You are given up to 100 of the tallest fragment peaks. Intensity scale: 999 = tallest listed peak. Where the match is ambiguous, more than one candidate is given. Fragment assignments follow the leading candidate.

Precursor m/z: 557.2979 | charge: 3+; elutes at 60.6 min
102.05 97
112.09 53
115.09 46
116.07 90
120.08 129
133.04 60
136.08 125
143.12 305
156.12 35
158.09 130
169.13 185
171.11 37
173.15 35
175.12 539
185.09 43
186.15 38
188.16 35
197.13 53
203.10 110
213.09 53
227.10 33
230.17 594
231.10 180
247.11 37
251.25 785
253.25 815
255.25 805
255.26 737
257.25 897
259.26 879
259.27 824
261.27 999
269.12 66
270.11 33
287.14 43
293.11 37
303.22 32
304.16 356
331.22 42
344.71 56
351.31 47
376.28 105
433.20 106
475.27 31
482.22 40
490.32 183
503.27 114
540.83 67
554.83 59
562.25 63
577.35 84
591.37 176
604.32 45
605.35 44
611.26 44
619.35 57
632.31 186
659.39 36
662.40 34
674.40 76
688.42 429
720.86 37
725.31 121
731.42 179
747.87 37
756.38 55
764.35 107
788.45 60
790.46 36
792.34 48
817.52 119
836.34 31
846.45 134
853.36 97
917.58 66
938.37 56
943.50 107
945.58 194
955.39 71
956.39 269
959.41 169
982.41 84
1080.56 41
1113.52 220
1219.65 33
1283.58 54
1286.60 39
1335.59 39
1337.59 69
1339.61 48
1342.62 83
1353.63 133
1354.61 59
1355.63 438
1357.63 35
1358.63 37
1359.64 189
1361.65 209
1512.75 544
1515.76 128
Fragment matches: 175.12 = y1, 304.16 = y2, 433.20 = y3, 562.25 = y4, 725.31 = y5, 853.36 = y6, 982.41 = y7, 331.22 = b1, 817.52 = b3, 945.58 = b4, 554.83 = b5++, 619.35 = b6++, 158.09 = y1-NH3, 287.14 = y2-NH3, 836.34 = y6-NH3, 303.22 = a1, 917.58 = a4, 102.05 = E immonium, 112.09 = R-NH3 immonium, 136.08 = Y immonium, 230.17 = whole tag
Peptide call: [+229.1629]-TK[+229.1629]EQYEEER
Confidence: fairly confident
PTMs: a TMT 6/10/11-plex tag on the N-terminus and a TMT 6/10/11-plex tag on K2 | Molecular formula: C66[13C]8H118N16[15N]2O25 | Matched intensity: 18% | Order not shown by the fragments: none

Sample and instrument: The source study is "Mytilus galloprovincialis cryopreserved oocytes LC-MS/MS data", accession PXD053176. This one is from Mytilus galloprovincialis. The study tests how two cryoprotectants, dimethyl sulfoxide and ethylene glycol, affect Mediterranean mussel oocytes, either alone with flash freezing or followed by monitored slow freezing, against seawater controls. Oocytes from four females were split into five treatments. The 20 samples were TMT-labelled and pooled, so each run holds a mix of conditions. Peptides were generated by digestion with trypsin. The instrument was LTQ Orbitrap Elite.